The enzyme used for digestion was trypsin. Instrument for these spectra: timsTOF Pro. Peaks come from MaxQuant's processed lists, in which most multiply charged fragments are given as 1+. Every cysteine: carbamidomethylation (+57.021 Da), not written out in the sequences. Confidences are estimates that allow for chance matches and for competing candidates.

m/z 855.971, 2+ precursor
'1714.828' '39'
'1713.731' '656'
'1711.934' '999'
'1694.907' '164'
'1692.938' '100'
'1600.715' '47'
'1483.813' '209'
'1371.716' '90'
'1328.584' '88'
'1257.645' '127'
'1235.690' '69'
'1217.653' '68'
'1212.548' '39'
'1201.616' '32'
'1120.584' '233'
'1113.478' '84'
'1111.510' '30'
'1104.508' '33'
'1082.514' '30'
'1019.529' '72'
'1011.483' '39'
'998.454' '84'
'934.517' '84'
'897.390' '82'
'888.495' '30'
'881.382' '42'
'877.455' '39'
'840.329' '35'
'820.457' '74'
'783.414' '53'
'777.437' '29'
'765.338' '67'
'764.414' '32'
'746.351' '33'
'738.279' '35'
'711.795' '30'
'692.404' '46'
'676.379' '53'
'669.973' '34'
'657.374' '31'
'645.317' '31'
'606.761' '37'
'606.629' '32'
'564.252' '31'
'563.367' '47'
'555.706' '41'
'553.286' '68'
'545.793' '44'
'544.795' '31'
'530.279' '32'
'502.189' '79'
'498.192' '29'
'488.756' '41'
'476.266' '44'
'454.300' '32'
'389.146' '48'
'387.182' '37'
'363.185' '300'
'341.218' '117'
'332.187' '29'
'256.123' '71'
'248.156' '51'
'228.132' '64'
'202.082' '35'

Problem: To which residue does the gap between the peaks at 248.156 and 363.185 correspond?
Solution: Observed difference: 115.029. Matching residue: asparagine (N) with deamidation. Residue mass: 115.027.

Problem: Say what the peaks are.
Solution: 248.156 y2+; 363.185 y3+; 476.266 y4+; 676.379 y6+; 777.437 y7+; 1019.529 y9+; 1120.584 y10+; 1257.645 y11+; 1483.813 y13+; 228.132 b2+; 341.218 b3+; 454.300 b4+; 692.404 b6+; 820.457 b7+; 934.517 b8+; 1235.690 b11+; 553.286 b10-NH3++; 1217.653 b11-H2O+

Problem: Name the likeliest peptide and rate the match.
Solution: VQLLHTQNTSLIN[+0.9840]TK
Confidence: 98%

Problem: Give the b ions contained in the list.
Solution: b2, b3, b4, b6, b7, b8 and b11.

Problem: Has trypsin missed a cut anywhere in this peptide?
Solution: The peptide contains none.